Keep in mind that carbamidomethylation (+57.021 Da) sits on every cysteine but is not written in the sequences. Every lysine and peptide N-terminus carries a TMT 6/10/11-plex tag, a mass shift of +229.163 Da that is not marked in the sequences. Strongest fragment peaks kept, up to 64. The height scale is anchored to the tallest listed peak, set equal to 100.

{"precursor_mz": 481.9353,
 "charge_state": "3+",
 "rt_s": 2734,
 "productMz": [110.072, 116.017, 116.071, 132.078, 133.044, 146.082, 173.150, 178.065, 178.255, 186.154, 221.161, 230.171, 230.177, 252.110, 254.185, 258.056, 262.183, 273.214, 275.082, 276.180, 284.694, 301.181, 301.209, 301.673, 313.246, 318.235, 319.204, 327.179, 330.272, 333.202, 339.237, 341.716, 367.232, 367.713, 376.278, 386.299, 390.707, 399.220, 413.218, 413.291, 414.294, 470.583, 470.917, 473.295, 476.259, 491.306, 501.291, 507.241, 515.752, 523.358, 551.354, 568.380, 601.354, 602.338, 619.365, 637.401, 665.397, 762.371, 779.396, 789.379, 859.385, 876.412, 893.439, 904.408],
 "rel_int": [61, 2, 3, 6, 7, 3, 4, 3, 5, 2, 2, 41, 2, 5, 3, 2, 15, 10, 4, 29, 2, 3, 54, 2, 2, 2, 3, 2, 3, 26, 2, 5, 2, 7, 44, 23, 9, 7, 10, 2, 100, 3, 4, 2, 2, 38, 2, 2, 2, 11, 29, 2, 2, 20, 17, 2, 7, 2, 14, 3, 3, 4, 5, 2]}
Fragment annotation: 414.294 = b(2)+, 110.072 = H immonium, 301.209 = b(1)+, 376.278 = y(1)+, 230.171 = tag ion, 491.306 = y(2)+, 276.180 = b(3)++, 551.354 = b(3)+, 333.202 = b(4)++, 386.299 = a(2)+, 602.338 = y(3)-NH3+, 619.365 = y(3)+, 779.396 = y(4)+, 523.358 = a(3)+, 273.214 = a(1)+, 413.218 = b(5)++, 665.397 = b(4)+, 133.044 = C(cam) immonium, 893.439 = y(5)+, 252.110 = internal HN, 275.082 = internal NC, 876.412 = y(5)-NH3+, 301.181 = y(3)-H2O++, 762.371 = y(4)-NH3+, 476.259 = parent-NH3+++, 637.401 = a(4)+, 515.752 = y(6)++, 473.295 = y(2)-H2O+, 507.241 = y(6)-NH3++, 301.673 = y(3)-NH3++, 601.354 = y(3)-H2O+
Top hit: AIHNCQDK
Posterior probability: 0.99
PTMs: only the fixed ones
Mass error: +9.3 ppm
Protein match: Sigma54 specific transcriptional regulator, Fis family (Dhaf_0531, B8FUV2)
Protein's organism: Desulfitobacterium hafniense
Stretches of unproven order: none

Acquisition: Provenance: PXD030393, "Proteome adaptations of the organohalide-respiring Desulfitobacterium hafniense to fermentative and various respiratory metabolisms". Species: Desulfitobacterium hafniense DCB-2. Enzyme used for proteolysis: trypsin. Spectra were acquired by HCD fragmentation; the instrument was Orbitrap Fusion Lumos.